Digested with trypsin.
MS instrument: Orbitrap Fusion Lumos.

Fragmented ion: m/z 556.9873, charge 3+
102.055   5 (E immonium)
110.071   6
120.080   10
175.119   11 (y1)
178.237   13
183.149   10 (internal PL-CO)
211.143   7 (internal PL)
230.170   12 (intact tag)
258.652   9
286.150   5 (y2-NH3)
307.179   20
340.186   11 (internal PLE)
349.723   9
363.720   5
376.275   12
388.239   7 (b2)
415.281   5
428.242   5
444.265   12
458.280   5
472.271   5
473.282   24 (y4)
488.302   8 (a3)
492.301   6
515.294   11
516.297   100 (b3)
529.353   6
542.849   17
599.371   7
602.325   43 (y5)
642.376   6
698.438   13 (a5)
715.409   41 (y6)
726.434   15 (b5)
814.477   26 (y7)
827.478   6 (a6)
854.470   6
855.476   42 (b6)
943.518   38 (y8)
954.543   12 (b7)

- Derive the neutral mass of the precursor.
  Applying (m/z − 1.00728) × 3 yields 1667.940 Da.

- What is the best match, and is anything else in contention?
  1. (tmt)-GTQPLEVLEAVQR (0.99)

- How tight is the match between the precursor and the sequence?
  The m/z calculates to 556.9876, so the error is -0.5 ppm.

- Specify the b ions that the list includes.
  b2, b3, b5, b6 and b7.